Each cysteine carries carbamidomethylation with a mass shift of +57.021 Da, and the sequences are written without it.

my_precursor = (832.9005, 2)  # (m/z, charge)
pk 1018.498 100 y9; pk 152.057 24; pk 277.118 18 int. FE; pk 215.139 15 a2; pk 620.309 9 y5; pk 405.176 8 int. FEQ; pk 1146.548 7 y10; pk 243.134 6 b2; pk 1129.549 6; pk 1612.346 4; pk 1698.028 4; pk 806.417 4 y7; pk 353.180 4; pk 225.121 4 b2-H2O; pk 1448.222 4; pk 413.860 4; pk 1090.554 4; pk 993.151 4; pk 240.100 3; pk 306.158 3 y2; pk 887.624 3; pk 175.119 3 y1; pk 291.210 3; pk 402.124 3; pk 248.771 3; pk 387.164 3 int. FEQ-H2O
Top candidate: EIFEQPDSVVNTMR (prob. 0.99)
Mods: none | Calculated monoisotopic mass: 1663.7876 Da | Mass error: -0.7 ppm | Matched intensity: 71% | Protein's organism: Caenorhabditis elegans | Residues the ladder does not order: E1-I2, F3-E4, P6-D7, S8-V9, V10-T12

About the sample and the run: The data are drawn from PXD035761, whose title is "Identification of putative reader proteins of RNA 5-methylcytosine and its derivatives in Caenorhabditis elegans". Species sampled: Caenorhabditis elegans. Conditions of this sample: material: whole worm lysate, RNA bait pulldown; time: gravid adult; medium: NGM plates with E. coli HB101. Protease for the digest: trypsin. The instrument used was Q Exactive. Multiply charged fragments may be listed at their singly charged m/z, since the data were charge-deconvoluted.